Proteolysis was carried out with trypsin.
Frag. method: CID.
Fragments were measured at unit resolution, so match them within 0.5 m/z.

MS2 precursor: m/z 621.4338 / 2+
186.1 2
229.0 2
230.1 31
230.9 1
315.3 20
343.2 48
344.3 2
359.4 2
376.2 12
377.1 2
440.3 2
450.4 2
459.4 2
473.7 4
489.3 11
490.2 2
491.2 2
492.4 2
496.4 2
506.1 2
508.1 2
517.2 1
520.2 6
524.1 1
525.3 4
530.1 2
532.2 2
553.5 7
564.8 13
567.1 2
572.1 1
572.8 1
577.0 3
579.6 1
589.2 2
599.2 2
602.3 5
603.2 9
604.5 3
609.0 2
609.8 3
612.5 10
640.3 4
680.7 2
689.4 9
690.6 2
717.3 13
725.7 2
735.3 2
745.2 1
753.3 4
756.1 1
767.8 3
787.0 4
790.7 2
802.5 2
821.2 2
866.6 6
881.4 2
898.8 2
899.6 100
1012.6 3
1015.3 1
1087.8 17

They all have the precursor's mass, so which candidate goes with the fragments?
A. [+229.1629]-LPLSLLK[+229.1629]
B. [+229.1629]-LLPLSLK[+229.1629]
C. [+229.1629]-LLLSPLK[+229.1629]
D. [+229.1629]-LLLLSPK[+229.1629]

A fits best. Count the b and y ions that match: 13 for A, 10 for B, 8 for C and 7 for D.

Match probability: 99%
Labelled peaks: 376.2: y(1); 489.3: y(2); 602.3: y(3); 689.4: y(4); 899.6: y(6); 450.4: y(6)^2; 343.2: b(1); 553.5: b(3); 640.3: b(4); 753.3: b(5); 866.6: b(6); 315.3: a(1); 525.3: a(3); 612.5: p-H2O^2; 377.1: y(1) 13C; 490.2: y(2) 13C